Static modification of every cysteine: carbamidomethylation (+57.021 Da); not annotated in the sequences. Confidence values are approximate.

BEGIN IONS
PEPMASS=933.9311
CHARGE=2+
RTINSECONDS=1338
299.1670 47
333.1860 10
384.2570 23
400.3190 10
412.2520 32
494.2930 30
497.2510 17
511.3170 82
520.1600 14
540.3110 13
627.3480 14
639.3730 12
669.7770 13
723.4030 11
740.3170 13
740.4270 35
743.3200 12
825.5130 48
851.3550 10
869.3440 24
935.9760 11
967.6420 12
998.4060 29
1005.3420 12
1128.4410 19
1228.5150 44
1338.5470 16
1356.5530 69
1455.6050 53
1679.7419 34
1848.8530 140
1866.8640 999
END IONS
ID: LGQIVQTEEEEDYSAR
Assignment confidence: 99%
Mods: none
Molecular formula: C78H123N21O32
Calculated mass: 1865.8643 Da
Precursor error: -8.9 ppm
Share of listed intensity explained: 83%
Backbone bonds with an ion: 9 of 15
Protein: Uncharacterized protein (PDIGIT_LOCUS3562, A0A9W4U6V5)
Protein positions: 172-187
Precursor neutral mass: 1865.848 Da
Order not shown by the fragments: L1-Q3, E11-Y13, S14-R16
Identified fragments: 333.1860: y3; 740.3170: y6; 869.3440: y7; 998.4060: y8; 1228.5150: y10; 1356.5530: y11; 1455.6050: y12; 299.1670: b3; 412.2520: b4; 511.3170: b5; 639.3730: b6; 740.4270: b7; 851.3550: y7-H2O; 1338.5470: y11-H2O; 669.7770: y11-H2O++; 1679.7419: y14-NH3; 494.2930: b5-NH3; 723.4030: b7-NH3; 384.2570: a4; 1866.8640: parent

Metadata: Taxonomy: Periconia digitata. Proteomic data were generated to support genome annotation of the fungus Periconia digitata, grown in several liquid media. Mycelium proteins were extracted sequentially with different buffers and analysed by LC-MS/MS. Experimental condition: strain: Y3 (CNCM I-4278); material: mycelium. The proteins were cleaved with trypsin. Instrument used: timsTOF Pro.